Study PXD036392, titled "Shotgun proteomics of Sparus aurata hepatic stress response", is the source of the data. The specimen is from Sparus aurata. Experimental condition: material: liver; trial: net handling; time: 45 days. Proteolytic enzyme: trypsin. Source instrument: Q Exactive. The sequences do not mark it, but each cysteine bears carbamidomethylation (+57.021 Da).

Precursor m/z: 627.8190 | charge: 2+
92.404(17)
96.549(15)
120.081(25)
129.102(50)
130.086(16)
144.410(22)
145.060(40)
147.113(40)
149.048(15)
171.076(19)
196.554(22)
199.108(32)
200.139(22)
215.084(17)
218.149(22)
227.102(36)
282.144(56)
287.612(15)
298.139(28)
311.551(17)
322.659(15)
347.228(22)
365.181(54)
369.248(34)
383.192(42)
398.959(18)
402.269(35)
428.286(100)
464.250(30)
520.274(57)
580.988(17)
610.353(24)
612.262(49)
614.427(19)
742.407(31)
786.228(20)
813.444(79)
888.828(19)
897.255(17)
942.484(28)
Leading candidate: SGAPEAAQDPLAK 0.99
Mods: none | Calculated mass: 1253.6252 Da | Error: -1.4 ppm | Explained intensity: 45% | Backbone bonds with an ion: 8 of 12 | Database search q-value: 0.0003 | From protein: Glycylpeptide N-tetradecanoyltransferase (NMT1, A0A671W3B6) | Organism: Sparus aurata | Order taken from the database: S1-G2, A7-D9, P10-L11
Peaks accounted for: 129.102 is y1-H2O | 130.086 is y1-NH3 | 145.060 is b2 | 147.113 is y1 | 200.139 is y2-H2O | 218.149 is y2 | 298.139 is int. APE | 428.286 is y4 | 520.274 is y10^2 | 612.262 is int. PEAAQD | 742.407 is y7 | 813.444 is y8 | 942.484 is y9